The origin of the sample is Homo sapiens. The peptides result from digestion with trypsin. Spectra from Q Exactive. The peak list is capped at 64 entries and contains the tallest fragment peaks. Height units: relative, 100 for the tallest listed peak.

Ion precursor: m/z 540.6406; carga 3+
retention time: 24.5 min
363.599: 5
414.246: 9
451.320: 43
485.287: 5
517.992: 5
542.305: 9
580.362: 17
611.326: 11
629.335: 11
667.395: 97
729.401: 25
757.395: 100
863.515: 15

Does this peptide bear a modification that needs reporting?
Yes. What should be reported: a TMTpro tag on K13.

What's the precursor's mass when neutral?
Result 1618.900 Da; calc: (m/z − 1.00728) × 3.

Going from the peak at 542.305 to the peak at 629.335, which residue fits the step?
The gap amounts to 87.030; the matching residue is serine (S) at residue mass 87.032.

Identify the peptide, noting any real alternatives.
RTGVAGSQPVSEK(tmtpro)
Estimated confidence: secure
Next best: nothing close

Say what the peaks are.
414.246 b(4)
451.320 y(1)
485.287 b(5)
542.305 b(6)
580.362 y(2)
611.326 b(7)-H2O
629.335 b(7)
667.395 y(3)
729.401 a(8)
757.395 b(8)
863.515 y(5)

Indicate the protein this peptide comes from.
Vesicle transport protein USE1 (USE1, Q9NZ43), residues 140 to 152.

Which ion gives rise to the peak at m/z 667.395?
Peak m/z 667.395 -> y(3): the last 3 residues (SEK), charge 1+.

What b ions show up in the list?
b4, b5, b6, b7 and b8.